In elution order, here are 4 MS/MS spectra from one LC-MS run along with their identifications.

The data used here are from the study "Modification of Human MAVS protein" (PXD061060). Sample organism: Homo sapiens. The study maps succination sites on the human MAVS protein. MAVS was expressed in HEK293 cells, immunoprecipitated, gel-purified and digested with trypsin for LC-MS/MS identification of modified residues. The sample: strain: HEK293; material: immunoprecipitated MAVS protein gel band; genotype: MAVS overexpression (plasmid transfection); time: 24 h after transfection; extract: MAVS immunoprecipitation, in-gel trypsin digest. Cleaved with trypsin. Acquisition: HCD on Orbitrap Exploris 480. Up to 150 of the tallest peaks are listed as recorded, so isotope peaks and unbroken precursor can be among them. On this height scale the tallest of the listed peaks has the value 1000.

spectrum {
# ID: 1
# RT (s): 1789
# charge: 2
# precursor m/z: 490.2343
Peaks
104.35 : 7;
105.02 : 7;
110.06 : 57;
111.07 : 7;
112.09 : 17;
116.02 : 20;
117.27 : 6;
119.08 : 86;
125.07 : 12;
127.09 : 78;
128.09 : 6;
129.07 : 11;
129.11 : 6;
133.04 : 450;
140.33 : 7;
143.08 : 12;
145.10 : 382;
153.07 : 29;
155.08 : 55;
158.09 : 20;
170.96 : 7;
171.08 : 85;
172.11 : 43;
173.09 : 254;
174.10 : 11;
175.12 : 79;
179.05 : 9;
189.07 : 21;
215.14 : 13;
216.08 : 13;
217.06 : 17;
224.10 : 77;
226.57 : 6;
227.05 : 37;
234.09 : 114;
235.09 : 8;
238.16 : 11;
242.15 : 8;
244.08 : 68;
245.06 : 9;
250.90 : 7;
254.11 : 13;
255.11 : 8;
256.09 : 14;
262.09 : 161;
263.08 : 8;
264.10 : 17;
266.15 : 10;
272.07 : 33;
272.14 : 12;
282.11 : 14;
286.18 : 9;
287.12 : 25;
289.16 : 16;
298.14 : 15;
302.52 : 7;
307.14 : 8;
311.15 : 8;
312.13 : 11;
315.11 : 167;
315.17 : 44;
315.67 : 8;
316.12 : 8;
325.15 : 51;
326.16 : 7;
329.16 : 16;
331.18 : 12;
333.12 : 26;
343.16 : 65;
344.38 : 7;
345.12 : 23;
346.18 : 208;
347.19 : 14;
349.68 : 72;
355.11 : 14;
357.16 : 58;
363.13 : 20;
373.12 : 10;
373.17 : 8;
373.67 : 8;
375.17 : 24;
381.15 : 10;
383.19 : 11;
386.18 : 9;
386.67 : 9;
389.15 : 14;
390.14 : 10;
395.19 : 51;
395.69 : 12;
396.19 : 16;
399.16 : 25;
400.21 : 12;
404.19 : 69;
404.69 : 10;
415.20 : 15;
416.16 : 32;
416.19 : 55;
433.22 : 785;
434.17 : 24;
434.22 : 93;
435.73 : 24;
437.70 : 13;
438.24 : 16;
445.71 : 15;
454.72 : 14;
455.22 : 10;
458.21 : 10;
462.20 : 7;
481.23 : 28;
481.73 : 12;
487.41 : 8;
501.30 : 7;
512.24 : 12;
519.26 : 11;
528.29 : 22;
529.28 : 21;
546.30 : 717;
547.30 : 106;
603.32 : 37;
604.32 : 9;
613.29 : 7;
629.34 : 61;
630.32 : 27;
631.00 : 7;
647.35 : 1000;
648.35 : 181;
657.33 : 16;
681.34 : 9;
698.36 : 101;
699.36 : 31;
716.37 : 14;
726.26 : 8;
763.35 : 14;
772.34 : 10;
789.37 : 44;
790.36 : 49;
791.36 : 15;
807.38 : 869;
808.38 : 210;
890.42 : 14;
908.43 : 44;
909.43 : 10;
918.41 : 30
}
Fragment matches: 175.12 y1 | 289.16 y2 | 346.18 y3 | 433.22 y4 | 546.30 y5 | 647.35 y6 | 807.38 y7 | 404.19 y7²⁺ | 908.43 y8 | 454.72 y8²⁺ | 173.09 b2 | 333.12 b3 | 434.17 b4 | 158.09 y1-NH3 | 272.14 y2-NH3 | 329.16 y3-NH3 | 415.20 y4-H2O | 416.19 y4-NH3 | 528.29 y5-H2O | 529.28 y5-NH3 | 629.34 y6-H2O | 630.32 y6-NH3 | 315.17 y6-H2O²⁺ | 789.37 y7-H2O | 790.36 y7-NH3 | 395.19 y7-H2O²⁺ | 890.42 y8-H2O | 445.71 y8-H2O²⁺ | 155.08 b2-H2O | 315.11 b3-H2O | 416.16 b4-H2O | 145.10 a2 | 481.23 p-H2O²⁺ | 215.14 internal TL | 234.09 internal TC(+57.02)-CO | 244.08 internal TC(+57.02)-H2O | 262.09 internal TC(+57.02) | 345.12 internal TC(+57.02)T-H2O | 357.16 internal C(+57.02)TL-H2O | 363.13 internal TC(+57.02)T | 375.17 internal C(+57.02)TL | 462.20 internal C(+57.02)TLS | 112.09 imm(R-NH3) | 129.11 imm(R) | 133.04 imm(C(cam)) | 174.10 b2 isotope | 235.09 internal TC(+57.02)-CO isotope | 315.67 y6-H2O²⁺ isotope | 316.12 b3-H2O isotope | 347.19 y3 isotope | 404.69 y7²⁺ isotope | 434.22 y4 isotope | 455.22 y8²⁺ isotope | 481.73 p-H2O²⁺ isotope | 547.30 y5 isotope | 648.35 y6 isotope | 791.36 y7-NH3 isotope | 808.38 y7 isotope | 909.43 y8 isotope
What it could be:
- ATC(+57.02)TLSGNR (prob. 99%)
Intensity explained: 80% | Protein: Mitochondrial antiviral-signaling protein (MAVS, Q7Z434)

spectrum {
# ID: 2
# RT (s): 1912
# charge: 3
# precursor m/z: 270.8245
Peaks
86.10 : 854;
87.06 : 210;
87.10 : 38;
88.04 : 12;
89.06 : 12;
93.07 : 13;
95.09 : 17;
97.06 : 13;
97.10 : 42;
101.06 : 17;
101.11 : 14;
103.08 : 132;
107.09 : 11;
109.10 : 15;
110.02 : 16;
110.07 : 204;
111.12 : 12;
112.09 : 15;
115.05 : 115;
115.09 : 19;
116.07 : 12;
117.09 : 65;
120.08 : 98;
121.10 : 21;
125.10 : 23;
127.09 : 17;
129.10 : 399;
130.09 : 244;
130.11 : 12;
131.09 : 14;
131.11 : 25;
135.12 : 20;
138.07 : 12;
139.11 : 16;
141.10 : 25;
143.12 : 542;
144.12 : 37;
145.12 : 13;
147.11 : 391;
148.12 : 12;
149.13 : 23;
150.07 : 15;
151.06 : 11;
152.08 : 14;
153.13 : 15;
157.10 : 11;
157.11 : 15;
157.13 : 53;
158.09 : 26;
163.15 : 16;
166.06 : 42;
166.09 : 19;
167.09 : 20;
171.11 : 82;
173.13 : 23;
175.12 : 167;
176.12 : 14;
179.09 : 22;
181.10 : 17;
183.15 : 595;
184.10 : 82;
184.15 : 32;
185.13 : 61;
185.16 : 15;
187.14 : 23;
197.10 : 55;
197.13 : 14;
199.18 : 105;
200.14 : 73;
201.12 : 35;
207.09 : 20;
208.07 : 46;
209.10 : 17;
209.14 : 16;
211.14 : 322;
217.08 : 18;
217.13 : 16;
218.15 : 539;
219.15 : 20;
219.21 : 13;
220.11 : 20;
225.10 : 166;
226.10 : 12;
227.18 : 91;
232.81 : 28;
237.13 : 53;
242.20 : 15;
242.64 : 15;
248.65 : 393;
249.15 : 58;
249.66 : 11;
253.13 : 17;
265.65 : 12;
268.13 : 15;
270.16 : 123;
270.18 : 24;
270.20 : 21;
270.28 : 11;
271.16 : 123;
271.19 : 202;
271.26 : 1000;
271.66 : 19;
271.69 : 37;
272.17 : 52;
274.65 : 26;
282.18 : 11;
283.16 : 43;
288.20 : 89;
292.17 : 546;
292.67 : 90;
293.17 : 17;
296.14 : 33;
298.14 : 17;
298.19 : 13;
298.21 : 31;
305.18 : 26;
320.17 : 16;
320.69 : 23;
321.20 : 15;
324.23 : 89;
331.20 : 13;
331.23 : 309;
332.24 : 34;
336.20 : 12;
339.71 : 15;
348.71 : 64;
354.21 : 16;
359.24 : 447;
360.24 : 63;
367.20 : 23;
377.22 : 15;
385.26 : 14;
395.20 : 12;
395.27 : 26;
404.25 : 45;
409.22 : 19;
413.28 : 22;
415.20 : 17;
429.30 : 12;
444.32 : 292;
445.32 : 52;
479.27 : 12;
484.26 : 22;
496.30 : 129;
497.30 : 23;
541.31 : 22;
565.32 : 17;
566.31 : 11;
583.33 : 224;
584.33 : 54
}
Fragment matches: 175.12 y1 | 288.20 y2 | 359.24 y3 | 496.30 y4 | 248.65 y4²⁺ | 583.33 y5 | 292.17 y5²⁺ | 348.71 y6²⁺ | 232.81 y6³⁺ | 377.22 y7²⁺ | 115.05 b2 | 157.11 y1-H2O | 158.09 y1-NH3 | 270.20 y2-H2O | 479.27 y4-NH3 | 565.32 y5-H2O | 566.31 y5-NH3 | 283.16 y5-H2O²⁺ | 339.71 y6-H2O²⁺ | 253.13 b6-H2O²⁺ | 87.06 a2 | 200.14 a3 | 296.14 internal SHA | 409.22 internal LSHA | 86.10 imm(L/I) | 110.07 imm(H) | 112.09 imm(R-NH3) | 87.10 imm(L/I) isotope | 176.12 y1 isotope | 249.15 y4²⁺ isotope | 249.66 y4²⁺ 2nd isotope | 292.67 y5²⁺ isotope | 293.17 y5²⁺ 2nd isotope | 360.24 y3 isotope | 497.30 y4 isotope | 584.33 y5 isotope
What it could be:
- GGLSHALR (prob. 99%)
Intensity explained: 34% | Protein: TBC1 domain family member 15 (TBC1D15, Q8TC07)

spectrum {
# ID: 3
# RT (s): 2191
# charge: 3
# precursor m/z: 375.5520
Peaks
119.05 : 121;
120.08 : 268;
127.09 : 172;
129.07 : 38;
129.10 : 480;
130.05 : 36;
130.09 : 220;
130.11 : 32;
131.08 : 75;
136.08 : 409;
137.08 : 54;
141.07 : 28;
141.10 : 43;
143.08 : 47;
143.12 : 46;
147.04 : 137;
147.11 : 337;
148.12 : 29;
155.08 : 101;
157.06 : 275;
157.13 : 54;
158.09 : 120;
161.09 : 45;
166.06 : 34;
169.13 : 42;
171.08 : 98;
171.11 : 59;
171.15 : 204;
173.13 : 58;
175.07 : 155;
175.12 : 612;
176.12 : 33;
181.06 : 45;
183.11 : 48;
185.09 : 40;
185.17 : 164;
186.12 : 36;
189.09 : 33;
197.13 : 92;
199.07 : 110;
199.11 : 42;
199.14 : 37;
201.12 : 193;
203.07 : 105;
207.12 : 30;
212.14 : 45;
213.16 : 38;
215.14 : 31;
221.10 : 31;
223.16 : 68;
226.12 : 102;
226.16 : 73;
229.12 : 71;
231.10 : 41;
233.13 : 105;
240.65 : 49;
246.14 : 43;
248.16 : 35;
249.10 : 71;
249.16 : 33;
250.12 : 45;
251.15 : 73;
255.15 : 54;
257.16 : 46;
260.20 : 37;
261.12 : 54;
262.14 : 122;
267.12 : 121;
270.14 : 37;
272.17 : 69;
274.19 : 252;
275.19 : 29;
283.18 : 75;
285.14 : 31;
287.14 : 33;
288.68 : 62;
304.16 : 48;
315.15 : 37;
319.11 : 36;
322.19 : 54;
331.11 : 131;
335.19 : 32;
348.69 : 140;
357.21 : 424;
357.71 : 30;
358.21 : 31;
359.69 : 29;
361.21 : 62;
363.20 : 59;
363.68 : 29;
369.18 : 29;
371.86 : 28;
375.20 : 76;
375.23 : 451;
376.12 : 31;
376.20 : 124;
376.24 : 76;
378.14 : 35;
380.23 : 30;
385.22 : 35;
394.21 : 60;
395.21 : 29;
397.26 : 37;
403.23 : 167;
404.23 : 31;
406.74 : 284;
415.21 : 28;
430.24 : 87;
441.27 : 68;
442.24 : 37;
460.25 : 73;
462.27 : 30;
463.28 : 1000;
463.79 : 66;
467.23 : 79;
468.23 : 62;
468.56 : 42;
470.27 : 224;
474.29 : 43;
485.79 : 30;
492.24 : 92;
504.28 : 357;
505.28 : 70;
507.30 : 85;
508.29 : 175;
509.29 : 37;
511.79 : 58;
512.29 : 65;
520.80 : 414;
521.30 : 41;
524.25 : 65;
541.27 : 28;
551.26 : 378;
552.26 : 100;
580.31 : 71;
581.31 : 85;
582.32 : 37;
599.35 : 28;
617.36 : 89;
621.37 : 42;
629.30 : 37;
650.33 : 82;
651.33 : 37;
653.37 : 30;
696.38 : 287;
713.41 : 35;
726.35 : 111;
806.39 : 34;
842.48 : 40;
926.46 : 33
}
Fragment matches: 175.12 y1 | 274.19 y2 | 403.23 y3 | 504.28 y4 | 617.36 y5 | 842.48 y7 | 485.79 y8²⁺ | 155.08 b2 | 283.18 b3 | 380.23 b4 | 508.29 b5 | 621.37 b6 | 158.09 y1-NH3 | 257.16 y2-NH3 | 385.22 y3-H2O | 363.20 b4-NH3 | 246.14 b5-NH3²⁺ | 127.09 a2 | 176.12 y1 isotope | 275.19 y2 isotope | 404.23 y3 isotope | 505.28 y4 isotope | 509.29 b5 isotope
What it could be:
- GPKPQLTEVR (prob. 99%)
Intensity explained: 18% | Protein: Tetratricopeptide repeat protein 7B (TTC7B, Q86TV6)

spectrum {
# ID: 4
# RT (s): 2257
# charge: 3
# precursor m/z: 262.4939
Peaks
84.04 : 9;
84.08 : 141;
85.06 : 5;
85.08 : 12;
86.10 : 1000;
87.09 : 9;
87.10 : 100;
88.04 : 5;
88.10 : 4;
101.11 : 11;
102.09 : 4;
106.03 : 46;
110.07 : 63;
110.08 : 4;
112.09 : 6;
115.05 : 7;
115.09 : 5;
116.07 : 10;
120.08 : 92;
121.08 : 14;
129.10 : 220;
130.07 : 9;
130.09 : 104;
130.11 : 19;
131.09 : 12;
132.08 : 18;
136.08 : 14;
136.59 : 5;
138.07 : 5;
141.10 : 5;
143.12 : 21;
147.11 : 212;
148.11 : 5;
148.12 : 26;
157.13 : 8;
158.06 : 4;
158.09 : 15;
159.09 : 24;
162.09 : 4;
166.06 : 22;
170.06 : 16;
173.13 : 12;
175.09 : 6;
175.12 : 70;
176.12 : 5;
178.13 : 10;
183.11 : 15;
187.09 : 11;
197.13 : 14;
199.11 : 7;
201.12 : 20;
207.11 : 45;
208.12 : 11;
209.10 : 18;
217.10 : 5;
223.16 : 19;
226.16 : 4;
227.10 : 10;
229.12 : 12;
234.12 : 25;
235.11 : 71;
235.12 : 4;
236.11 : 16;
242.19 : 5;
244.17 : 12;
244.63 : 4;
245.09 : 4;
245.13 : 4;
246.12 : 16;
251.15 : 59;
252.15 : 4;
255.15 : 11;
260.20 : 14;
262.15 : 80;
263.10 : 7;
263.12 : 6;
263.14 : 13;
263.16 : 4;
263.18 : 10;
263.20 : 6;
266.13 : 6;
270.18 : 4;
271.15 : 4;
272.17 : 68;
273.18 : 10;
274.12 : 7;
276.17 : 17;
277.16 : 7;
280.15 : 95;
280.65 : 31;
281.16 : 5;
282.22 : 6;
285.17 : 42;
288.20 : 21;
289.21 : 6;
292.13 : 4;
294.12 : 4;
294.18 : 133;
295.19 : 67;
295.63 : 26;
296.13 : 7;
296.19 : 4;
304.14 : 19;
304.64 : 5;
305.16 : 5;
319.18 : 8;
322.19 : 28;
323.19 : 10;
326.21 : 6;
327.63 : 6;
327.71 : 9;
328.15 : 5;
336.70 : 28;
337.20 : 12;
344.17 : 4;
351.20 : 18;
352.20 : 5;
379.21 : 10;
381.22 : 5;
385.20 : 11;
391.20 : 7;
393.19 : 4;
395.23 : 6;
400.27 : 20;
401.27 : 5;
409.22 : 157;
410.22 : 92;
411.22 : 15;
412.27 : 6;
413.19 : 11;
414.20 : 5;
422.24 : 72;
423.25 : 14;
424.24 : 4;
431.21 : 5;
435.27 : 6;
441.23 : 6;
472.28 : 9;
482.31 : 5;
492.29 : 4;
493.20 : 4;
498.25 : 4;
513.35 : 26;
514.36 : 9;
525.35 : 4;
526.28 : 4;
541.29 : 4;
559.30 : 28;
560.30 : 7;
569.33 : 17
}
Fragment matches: 147.11 y1 | 294.18 y2 | 351.20 y3 | 422.24 y4 | 559.30 y5 | 280.15 y5²⁺ | 336.70 y6²⁺ | 435.27 b4 | 492.29 b5 | 129.10 y1-H2O | 130.09 y1-NH3 | 276.17 y2-H2O | 277.16 y2-NH3 | 209.10 internal HA | 223.16 internal LH-CO | 251.15 internal LH | 266.13 internal HAG | 322.19 internal LHA | 379.21 internal LHAG | 413.19 internal HAGF | 84.08 imm(K-NH3) | 86.10 imm(L/I) | 101.11 imm(K) | 110.07 imm(H) | 120.08 imm(F) | 85.08 imm(K-NH3) isotope | 87.10 imm(L/I) isotope | 88.10 imm(L/I) 2nd isotope | 121.08 imm(F) isotope | 130.11 y1-H2O isotope | 131.09 y1-NH3 isotope | 148.12 y1 isotope | 252.15 internal LH isotope | 280.65 y5²⁺ isotope | 281.16 y5²⁺ 2nd isotope | 323.19 internal LHA isotope | 337.20 y6²⁺ isotope | 352.20 y3 isotope | 414.20 internal HAGF isotope | 423.25 y4 isotope | 424.24 y4 2nd isotope | 560.30 y5 isotope
What it could be:
- LLHAGFK (prob. 95%)
Intensity explained: 62%